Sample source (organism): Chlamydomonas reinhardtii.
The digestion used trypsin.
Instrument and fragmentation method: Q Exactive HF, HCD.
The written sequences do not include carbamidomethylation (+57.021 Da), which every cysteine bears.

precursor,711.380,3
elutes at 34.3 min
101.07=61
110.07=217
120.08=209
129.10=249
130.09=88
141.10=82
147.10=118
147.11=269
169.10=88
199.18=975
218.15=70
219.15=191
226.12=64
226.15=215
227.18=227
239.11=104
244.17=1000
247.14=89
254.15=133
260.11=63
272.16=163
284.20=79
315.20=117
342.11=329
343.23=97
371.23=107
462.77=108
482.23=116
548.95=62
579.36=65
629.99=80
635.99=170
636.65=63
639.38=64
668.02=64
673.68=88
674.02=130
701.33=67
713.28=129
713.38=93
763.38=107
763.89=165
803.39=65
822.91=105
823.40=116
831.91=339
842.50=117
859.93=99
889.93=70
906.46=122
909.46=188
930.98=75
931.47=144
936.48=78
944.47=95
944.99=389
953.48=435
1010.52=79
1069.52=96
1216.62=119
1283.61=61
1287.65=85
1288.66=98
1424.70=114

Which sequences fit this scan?
LIGSVHTHAYEERPGAVAPK
Certainty: 99%
Other candidates: none close

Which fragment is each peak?
y1 147.11, y2 244.17, y3 315.20, y7 639.38, y9^2+ 462.77, y11 1216.62, y12 1287.65, y13 1424.70, y14^2+ 763.38, y15^2+ 831.91, y18^2+ 953.48, y18^3+ 635.99, y19^3+ 673.68, b2 227.18, b3 284.20, b4 371.23, b16^2+ 859.93, b17^2+ 909.46, b18^2+ 944.99, y1-18 129.10, y1-17 130.09, y2-18 226.15, y15-18^2+ 822.91, y15-17^2+ 823.40, y18-18^2+ 944.47, b18-17^2+ 936.48, a2 199.18, a4 343.23, int AP-28 141.10, int AP 169.10, int PGA 226.12, int HT 239.11, imm. H 110.07, y19^3+ isotope 674.02, y12 isotope 1288.66